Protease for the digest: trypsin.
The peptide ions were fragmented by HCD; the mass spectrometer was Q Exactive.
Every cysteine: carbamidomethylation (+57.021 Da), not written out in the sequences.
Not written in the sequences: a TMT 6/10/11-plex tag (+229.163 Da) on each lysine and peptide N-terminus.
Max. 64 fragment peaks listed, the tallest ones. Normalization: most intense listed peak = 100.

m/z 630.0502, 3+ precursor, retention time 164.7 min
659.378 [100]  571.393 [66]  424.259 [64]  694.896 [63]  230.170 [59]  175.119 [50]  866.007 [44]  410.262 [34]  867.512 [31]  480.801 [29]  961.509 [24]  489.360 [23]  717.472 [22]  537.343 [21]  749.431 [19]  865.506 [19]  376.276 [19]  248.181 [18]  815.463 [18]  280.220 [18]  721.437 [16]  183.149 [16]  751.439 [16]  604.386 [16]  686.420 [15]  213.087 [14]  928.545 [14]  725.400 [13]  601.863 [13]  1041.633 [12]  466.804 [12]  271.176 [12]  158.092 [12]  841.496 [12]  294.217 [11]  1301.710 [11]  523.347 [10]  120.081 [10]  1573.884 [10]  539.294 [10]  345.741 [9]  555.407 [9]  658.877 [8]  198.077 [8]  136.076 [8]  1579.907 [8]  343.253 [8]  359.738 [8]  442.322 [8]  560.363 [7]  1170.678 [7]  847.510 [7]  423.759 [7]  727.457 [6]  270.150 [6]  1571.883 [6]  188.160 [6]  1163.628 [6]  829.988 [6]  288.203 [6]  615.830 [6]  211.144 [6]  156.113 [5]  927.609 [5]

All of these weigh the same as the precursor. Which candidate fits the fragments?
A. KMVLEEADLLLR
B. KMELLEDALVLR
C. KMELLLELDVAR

The answer is B. b and y ions with a match: 6 for A, 19 for B and 12 for C.

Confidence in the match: 0.99
Matched peaks: 175.119 = y1, 288.203 = y2, 571.393 = y5, 686.420 = y6, 815.463 = y7, 928.545 = y8, 1041.633 = y9, 1170.678 = y10, 1301.710 = y11, 294.217 = b1++, 359.738 = b2++, 847.510 = b3, 424.259 = b3++, 480.801 = b4++, 537.343 = b5++, 601.863 = b6++, 659.378 = b7++, 694.896 = b8++, 751.439 = b9++, 158.092 = y1-NH3, 271.176 = y2-NH3, 230.170 = intact tag